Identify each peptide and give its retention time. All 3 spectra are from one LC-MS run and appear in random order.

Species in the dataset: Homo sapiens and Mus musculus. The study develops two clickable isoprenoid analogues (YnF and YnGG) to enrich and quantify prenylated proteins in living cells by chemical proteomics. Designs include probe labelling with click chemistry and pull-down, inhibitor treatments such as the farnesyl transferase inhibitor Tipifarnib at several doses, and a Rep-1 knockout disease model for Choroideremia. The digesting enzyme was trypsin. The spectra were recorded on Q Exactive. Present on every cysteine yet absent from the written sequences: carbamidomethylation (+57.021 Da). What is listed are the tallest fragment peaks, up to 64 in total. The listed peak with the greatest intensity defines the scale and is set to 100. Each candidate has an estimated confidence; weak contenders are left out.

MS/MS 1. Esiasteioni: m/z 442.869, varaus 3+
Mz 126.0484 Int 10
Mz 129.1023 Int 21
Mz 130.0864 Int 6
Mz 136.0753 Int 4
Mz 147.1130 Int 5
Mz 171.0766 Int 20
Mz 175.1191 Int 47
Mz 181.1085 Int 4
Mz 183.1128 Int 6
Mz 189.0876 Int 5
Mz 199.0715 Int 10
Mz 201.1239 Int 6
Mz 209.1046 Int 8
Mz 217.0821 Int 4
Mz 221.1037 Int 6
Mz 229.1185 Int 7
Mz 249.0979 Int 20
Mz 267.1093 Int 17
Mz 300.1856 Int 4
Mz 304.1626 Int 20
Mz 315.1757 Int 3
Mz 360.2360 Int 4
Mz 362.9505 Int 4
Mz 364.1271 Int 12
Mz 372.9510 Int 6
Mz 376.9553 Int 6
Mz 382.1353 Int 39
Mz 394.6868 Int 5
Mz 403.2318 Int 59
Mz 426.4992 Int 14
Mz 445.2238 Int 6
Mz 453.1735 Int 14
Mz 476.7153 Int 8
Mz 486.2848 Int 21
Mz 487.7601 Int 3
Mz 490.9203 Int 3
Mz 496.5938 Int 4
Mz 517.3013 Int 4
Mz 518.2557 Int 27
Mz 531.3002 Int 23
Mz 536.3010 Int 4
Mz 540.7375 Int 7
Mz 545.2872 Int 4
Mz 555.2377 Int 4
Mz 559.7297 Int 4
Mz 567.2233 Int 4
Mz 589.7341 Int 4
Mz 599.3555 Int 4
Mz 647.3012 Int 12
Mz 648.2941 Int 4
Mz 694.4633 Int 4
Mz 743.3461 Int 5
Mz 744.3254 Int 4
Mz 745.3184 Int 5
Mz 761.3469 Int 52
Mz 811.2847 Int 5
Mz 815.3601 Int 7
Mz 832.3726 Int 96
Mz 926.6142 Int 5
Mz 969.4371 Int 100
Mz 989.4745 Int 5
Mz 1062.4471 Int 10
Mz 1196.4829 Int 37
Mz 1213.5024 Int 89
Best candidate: IDEHANEDVER
Confidence in the match: near certain
Peaks accounted for: y1 at 175.12; internal HA-CO at 181.11; a2 at 201.12; internal HA at 209.10; b2 at 229.12; internal EH-H2O at 249.10; internal EH at 267.11; y2 at 304.16; internal DEH-H2O at 364.13; internal DEH at 382.14; y3 at 403.23; internal DEHA at 453.17; y8-NH3^2 at 476.72; y4 at 518.26; y9-H2O^2 at 540.74; y5 at 647.30; y6-H2O at 743.35; y6-NH3 at 744.33; y6 at 761.35; y7-NH3 at 815.36; y7 at 832.37; y8 at 969.44; y10-NH3 at 1196.48; y10 at 1213.50
Retention time: 17.9 min

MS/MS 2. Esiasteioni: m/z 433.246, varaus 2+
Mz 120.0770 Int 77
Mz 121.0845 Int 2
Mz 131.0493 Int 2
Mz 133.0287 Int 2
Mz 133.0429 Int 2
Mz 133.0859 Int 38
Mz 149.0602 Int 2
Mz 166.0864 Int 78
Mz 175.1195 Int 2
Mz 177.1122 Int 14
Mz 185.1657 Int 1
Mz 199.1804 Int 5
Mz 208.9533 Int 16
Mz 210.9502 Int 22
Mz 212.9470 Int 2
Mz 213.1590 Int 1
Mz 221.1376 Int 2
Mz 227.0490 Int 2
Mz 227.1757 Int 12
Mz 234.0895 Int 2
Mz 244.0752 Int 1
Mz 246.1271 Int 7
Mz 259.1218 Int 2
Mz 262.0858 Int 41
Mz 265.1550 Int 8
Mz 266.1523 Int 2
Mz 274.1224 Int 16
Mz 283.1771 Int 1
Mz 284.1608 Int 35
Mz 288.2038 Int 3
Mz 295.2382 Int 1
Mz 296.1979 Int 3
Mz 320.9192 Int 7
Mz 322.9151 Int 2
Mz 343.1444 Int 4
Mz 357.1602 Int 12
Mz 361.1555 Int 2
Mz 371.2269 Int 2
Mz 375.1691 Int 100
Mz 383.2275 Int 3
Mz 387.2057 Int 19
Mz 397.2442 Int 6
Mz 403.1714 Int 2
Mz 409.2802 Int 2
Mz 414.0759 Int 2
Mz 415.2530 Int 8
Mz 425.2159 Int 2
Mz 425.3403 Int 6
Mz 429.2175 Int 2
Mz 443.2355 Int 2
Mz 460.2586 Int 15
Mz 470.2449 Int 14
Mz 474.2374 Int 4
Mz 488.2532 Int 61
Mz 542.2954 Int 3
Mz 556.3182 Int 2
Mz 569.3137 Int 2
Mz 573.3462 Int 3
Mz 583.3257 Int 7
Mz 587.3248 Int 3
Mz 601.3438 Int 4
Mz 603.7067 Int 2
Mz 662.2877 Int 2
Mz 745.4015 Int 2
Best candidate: TCLLIVF
Confidence in the match: very likely
Peaks accounted for: imm C(cam) at 133.04; y1 at 166.09; internal IV-CO at 185.17; internal LL-CO at 199.18; internal IV at 213.16; internal LL at 227.18; a2 at 234.09; b2-H2O at 244.08; internal CL-CO at 246.13; b2 at 262.09; y2 at 265.16; internal CL at 274.12; b3-H2O at 357.16; b3 at 375.17; internal CLL at 387.21; a4 at 460.26; b4-H2O at 470.24; b4 at 488.25; a5 at 573.35; b5-H2O at 583.33; b5 at 601.34
Retention time: 99.8 min

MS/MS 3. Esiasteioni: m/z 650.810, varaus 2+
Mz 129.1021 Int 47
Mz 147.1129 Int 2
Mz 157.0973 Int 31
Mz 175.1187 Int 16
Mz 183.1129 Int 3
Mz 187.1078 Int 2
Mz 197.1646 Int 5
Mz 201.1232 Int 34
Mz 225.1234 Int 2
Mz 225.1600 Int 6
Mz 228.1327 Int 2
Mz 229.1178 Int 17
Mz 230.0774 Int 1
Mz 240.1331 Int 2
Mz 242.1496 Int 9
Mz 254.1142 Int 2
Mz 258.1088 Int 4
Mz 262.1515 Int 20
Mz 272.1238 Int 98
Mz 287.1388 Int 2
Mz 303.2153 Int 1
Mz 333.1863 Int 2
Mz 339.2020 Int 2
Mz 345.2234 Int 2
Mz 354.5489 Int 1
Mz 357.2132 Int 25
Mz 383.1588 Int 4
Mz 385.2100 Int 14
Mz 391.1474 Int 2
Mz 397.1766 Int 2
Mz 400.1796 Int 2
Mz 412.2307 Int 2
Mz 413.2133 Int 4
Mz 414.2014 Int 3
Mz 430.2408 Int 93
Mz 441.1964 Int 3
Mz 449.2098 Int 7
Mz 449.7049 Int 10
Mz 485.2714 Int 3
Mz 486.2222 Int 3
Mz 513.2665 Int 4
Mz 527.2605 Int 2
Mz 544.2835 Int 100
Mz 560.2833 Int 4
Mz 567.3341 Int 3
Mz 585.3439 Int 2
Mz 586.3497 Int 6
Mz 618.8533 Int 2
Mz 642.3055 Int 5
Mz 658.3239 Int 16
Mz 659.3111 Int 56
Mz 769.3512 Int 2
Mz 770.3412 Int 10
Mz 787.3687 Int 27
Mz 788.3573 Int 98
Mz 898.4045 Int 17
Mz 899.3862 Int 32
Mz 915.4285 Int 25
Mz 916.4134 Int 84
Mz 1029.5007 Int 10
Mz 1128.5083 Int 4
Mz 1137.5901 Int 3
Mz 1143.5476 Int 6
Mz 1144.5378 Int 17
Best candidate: GVDLQEN[+0.9840]NPASR
Confidence in the match: near certain
Peaks accounted for: a2 at 129.10; b2 at 157.10; y1 at 175.12; internal DL-CO at 201.12; internal DL at 229.12; internal N[+0.9840]N at 230.08; internal LQ at 242.15; b3-H2O at 254.11; internal QE at 258.11; y2 at 262.15; b3 at 272.12; y3 at 333.19; a4 at 357.21; b4 at 385.21; y4-H2O at 412.23; y4-NH3 at 413.21; y4 at 430.24; y8-H2O^2 at 449.70; a5 at 485.27; internal DLQE at 486.22; b5 at 513.27; y5-NH3 at 527.26; y5 at 544.28; b6 at 642.31; y6 at 659.31; y7-H2O at 770.34; y7 at 788.36; y8-H2O at 898.40; y8-NH3 at 899.39; y8 at 916.41; y9 at 1029.50
Retention time: 31.3 min